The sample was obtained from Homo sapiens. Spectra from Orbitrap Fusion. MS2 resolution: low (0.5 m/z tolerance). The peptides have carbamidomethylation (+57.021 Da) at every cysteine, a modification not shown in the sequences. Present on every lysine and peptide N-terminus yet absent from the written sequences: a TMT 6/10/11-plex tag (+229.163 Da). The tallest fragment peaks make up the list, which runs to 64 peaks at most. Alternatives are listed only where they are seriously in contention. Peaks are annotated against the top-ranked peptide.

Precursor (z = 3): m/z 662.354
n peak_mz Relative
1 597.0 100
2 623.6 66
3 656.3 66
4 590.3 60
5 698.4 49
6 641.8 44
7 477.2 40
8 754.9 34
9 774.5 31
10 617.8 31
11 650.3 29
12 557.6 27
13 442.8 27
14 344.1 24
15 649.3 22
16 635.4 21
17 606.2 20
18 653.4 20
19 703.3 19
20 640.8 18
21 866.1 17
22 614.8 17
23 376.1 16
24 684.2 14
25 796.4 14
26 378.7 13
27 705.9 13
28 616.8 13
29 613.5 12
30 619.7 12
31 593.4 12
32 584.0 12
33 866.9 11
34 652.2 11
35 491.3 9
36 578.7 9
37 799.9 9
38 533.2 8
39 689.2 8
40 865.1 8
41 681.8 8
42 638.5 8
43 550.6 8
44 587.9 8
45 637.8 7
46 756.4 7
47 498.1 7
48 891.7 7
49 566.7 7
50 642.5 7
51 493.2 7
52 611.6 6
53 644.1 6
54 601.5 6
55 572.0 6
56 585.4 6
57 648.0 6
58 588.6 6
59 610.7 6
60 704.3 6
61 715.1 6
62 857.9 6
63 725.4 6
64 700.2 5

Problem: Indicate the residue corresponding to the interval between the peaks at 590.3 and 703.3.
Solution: The gap amounts to 113.0; the matching residue is leucine or isoleucine (L/I) at residue mass 113.1.

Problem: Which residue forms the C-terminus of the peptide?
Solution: Lysine, written K.

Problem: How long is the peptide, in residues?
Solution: Its length is 13 residues.

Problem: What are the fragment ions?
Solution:
  376.1 y1 +K
  477.2 y2 +T
  590.3 y3 +L
  703.3 y4 +I
  774.5 y5 +A
  344.1 b4^2
  606.2 b8^2
  641.8 b9^2 +A
  698.4 b10^2 +I
  754.9 b11^2 +L
  649.3 b10-H3PO4^2
  705.9 b11-H3PO4^2
  442.8 b6-H3PO4^2 or y6-H2O^2
  656.3 precursor-H2O^3
  704.3 y4 iso1

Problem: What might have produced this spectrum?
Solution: GERDS[Phospho]QTQAILTK
How sure: confident

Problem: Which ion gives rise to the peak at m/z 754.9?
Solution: Ion: b11^2. m/z: 754.9. Corresponds to the first 11 residues (GERDSQTQAIL), charge 2+.

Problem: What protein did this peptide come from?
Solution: COP9 signalosome complex subunit 1 (GPS1, Q13098), residues 236 to 248.